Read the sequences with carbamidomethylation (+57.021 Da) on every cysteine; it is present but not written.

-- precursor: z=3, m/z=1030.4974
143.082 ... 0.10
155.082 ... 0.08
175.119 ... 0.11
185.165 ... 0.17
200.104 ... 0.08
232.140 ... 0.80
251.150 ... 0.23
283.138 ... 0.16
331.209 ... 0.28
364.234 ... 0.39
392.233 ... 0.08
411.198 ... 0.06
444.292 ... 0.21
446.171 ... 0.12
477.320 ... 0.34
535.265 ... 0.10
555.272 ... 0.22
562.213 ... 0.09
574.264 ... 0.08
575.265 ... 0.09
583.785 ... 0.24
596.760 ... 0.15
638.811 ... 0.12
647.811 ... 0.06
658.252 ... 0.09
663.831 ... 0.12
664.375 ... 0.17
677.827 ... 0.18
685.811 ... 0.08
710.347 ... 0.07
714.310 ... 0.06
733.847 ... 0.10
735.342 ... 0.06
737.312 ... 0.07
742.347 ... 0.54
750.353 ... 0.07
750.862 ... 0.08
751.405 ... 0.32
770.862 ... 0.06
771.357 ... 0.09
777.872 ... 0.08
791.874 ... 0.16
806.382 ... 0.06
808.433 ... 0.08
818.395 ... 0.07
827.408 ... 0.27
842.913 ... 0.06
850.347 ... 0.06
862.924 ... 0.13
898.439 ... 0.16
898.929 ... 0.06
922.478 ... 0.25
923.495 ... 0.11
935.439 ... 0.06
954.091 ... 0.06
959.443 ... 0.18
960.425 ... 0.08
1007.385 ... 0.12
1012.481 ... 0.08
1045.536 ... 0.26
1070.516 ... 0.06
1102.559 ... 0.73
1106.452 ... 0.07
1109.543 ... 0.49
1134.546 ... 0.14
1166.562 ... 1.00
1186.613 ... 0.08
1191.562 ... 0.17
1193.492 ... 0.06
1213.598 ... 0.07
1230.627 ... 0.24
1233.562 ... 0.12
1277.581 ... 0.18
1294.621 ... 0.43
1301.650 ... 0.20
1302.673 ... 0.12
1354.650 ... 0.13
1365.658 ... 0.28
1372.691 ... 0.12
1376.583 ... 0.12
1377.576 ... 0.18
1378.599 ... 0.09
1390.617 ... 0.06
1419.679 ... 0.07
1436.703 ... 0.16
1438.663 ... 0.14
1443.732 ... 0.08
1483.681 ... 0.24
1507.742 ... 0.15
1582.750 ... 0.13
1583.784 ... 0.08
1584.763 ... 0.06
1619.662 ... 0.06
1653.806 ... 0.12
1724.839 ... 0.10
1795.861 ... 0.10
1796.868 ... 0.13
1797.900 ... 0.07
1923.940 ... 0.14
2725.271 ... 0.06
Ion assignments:
- 175.119: y1 +R
- 232.140: y2 +G
- 331.209: y3 +V
- 444.292: y4 +L
- 664.375: y6 +GY
- 751.405: y7 +S
- 898.439: y8 +M[+15.9949]
- 1012.481: y9 +N
- 1109.543: y10 +P
- 555.272: y10^2
- 1166.562: y11 +G
- 583.785: y11^2
- 1294.621: y12 +Q
- 647.811: y12^2
- 1365.658: y13 +A
- 1436.703: y14 +A
- 1507.742: y15 +A
- 251.150: b2 +IH
- 364.234: b3 +I
- 477.320: b4 +L
- 808.433: b7 +PSM[+15.9949]
- 922.478: b8 +N
- 1134.546: b10 +PD
- 1191.562: b11 +G
- 1354.650: b12 +Y
- 677.827: b12^2
- 1483.681: b13 +E
- 742.347: b13^2
- 1582.750: b14 +V
- 791.874: b14^2
- 1653.806: b15 +A
- 827.408: b15^2
- 1724.839: b16 +A
- 862.924: b16^2
- 1795.861: b17 +A
- 1923.940: b18 +Q
- 1045.536: y10-64
- 1102.559: y11-64
- 575.265: y11-17^2
- 1230.627: y12-64
- 1277.581: y12-17
- 638.811: y12-18^2
- 1301.650: y13-64
- 1372.691: y14-64
- 1419.679: y14-17
- 710.347: y14-17^2
- 1443.732: y15-64
- 733.847: b13-17^2
- 818.395: b15-18^2
- 1233.562: b24-17^2
- 143.082: int. AA
- 155.082: int. GP
- 200.104: int. AQ
- 283.138: int. QGP
- 446.171: int. PSM[+15.9949]N
- 562.213: int. PDGYE
- 658.252: int. PSM[+15.9949]NPD
- 1796.868: b17 iso1
Proposed peptides:
1. IHILPSM[+15.9949]NPDGYEVAAAQGPNM[+15.9949]SGYLVGR, high
Molecular formula: C134H209N37O43S2
Explained intensity: 77%
Backbone bonds with an ion: 23 of 28
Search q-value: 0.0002
Source protein: Carboxypeptidase N catalytic chain (Cpn1, Q9JJN5)
Taxon: Mus musculus
Order not fixed by the main ion series: I1-H2, P5-M7, P9-D10, G24-Y25

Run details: Species sampled: Mus musculus. The study asks how loss of the intracellular protein disulphide isomerase ERp5 (Pdia6) affects platelet ER stress and secretion, using mice with a platelet-specific ERp5 knockout (Pf4Cre+/ERp5fl/fl) and wild-type controls. Platelet lysates and thrombin-activated releasates were profiled by label-free proteomics. Conditions of this sample: genotype: wild type; material: platelet releasate; treatment: thrombin 0.5 U/ml; time: 5 min; sex: male. Proteins were cut into peptides with trypsin. Fragmentation: HCD; instrument: Q Exactive HF.